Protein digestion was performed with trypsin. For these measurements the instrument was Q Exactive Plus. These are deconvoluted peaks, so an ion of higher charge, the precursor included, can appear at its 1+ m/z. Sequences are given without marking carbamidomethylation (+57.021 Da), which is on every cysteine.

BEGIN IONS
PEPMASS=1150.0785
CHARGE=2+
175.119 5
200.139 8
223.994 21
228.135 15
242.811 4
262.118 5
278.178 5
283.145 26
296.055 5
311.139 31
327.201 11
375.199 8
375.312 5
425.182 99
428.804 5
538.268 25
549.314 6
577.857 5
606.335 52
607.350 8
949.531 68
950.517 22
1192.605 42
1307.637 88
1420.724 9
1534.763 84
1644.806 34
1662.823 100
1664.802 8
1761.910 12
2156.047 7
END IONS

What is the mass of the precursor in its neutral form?
Result 2298.142 Da; calc: (m/z − 1.00728) × 2.

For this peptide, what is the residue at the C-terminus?
Arginine (R).

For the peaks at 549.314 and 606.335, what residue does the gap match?
Measured gap 57.021 versus residue mass 57.021: a match to glycine (G).

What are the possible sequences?
  YFNLVQNIDNEPFVGNFLR	high

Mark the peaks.
y1 at 175.119, internal NL-CO at 200.139, internal NL at 228.135, internal FN at 262.118, a2 at 283.145, b2 at 311.139, internal NLV at 327.201, b3 at 425.182, b4 at 538.268, y4 at 549.314, y5 at 606.335, y8 at 949.531, y10 at 1192.605, y11 at 1307.637, y12 at 1420.724, y13 at 1534.763, y14-H2O at 1644.806, y14 at 1662.823

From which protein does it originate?
Poly(3-hydroxyalkanoate) polymerase subunit PhaC (phaC, A0A060HGM9), residues 250 to 268.

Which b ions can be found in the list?
b2, b3 and b4.

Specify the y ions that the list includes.
y1, y4, y5, y8, y10, y11, y12, y13 and y14.

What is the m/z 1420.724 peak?
m/z 1420.724 = y12; the last 12 residues (IDNEPFVGNFLR), charge 1+.